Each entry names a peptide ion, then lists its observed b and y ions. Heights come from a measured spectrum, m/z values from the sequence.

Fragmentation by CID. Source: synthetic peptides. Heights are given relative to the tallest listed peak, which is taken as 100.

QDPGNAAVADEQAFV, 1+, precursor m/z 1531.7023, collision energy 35
583.25 1 b6
654.28 2 b7
708.32 1 y6
753.35 12 b8
779.36 7 y7
824.39 8 b9
878.43 7 y8
939.42 9 b10
949.46 5 y9
1020.50 1 y10
1068.46 8 b11
1134.54 1 y11
1191.56 2 y12
1196.52 17 b12
1267.55 34 b13
1288.62 100 y13
1403.64 1 y14
1414.62 51 b14

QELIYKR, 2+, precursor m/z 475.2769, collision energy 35
175.12 2 y1
258.11 2 b2
290.18 1 y4++
303.21 1 y2
346.73 2 y5++
371.19 2 b3
388.22 1 b6++
411.25 1 y6++
466.28 100 y3
484.28 1 b4
579.36 3 y4
647.34 1 b5
692.45 6 y5
775.43 1 b6
821.49 1 y6

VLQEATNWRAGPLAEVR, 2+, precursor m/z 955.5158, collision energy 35
274.19 18 y2
341.22 2 b3
403.23 5 y3
470.26 6 b4
474.27 5 y4
484.79 1 y9++
541.30 3 b5
577.83 7 y10++
585.31 2 b10++
587.35 2 y5
634.85 8 y11++
642.35 2 b6
662.34 1 b12++
684.40 20 y6
685.37 11 y12++
718.89 1 b13++
720.89 100 y13++
741.43 46 y7
754.40 2 b14++
756.39 3 b7
785.41 4 y14++
812.46 56 y8
818.93 2 b15++
849.44 10 y15++
868.46 1 b16++
905.98 5 y16++
942.47 5 b8
968.56 2 y9
1098.57 25 b9
1154.64 6 y10
1169.61 13 b10
1226.63 12 b11
1268.69 2 y11
1323.68 1 b12
1369.73 1 y12
1436.76 9 b13
1440.77 1 y13
1507.80 11 b14
1569.81 1 y14
1636.84 96 b15
1735.91 26 b16

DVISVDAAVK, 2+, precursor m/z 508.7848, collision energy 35
147.11 1 y1
215.10 40 b2
246.18 3 y2
252.14 1 y5++
317.22 3 y3
328.19 29 b3
345.20 1 y7++
388.26 6 y4
401.74 72 y8++
415.22 34 b4
451.27 1 y9++
503.28 52 y5
514.29 4 b5
602.35 55 y6
629.31 2 b6
689.38 100 y7
700.35 1 b7
771.39 3 b8
802.47 97 y8
870.46 12 b9

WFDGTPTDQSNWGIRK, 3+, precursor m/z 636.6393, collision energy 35
303.21 1 y2
330.20 1 y5++
334.15 8 b2
387.22 1 y6++
416.30 1 y3
449.18 2 b3
473.32 1 y4
494.77 5 y8++
506.20 1 b4
552.28 1 y9++
607.25 2 b5
651.33 23 y11++
659.40 1 y5
701.86 6 y12++
704.30 1 b6
730.37 20 y13++
773.44 1 y6
787.88 100 y14++
805.35 1 b7
860.47 1 y7
861.42 20 y15++
881.40 3 b15++
920.38 1 b8
988.53 1 y8
1103.56 1 y9
1135.47 1 b10
1204.61 1 y10
1249.51 1 b11
1301.66 1 y11
1459.73 1 y13